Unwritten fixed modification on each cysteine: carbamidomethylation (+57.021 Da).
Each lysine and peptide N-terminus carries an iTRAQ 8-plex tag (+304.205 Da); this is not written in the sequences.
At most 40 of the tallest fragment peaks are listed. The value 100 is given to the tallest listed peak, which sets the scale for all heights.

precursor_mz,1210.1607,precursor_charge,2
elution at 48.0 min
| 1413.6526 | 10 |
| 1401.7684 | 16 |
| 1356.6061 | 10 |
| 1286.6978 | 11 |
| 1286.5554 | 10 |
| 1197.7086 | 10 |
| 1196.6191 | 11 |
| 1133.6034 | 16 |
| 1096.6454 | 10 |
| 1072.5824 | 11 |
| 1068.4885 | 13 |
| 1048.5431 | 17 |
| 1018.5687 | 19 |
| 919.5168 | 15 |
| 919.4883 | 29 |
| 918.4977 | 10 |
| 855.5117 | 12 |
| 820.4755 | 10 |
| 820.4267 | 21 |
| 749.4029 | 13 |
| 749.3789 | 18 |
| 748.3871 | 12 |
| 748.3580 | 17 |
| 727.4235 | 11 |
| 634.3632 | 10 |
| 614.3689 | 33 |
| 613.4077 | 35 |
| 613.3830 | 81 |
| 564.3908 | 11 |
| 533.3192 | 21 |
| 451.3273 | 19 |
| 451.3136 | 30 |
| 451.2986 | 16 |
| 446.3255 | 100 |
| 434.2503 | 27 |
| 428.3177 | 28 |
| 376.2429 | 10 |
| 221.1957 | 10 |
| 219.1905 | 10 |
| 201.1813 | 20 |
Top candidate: EVSEAVVDTLESEYLK (confidence 99%)
Formula: C93[13C]14H175N23[15N]2O37; Monoisotopic mass: 2418.2991 Da; Bond coverage: 9 of 15; From protein: Heparan sulfate proteoglycan 2 (HSPG2, A0ABI8AJX6); Taxon: Felis catus
Interpreted peaks: {"451.3136": "y(1)", "1072.5824": "y(6)", "1286.6978": "y(8)", "1401.7684": "y(9)", "434.2503": "b(1)", "533.3192": "b(2)", "749.4029": "b(4)", "820.4267": "b(5)", "919.5168": "b(6)", "1018.5687": "b(7)", "1133.6034": "b(8)"}

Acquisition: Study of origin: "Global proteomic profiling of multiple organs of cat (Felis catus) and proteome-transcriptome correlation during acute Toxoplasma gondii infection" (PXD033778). Sample species: Felis catus. The sample: time: 7 days post-infection. The sample was digested using trypsin. Recorded on TripleTOF 5600.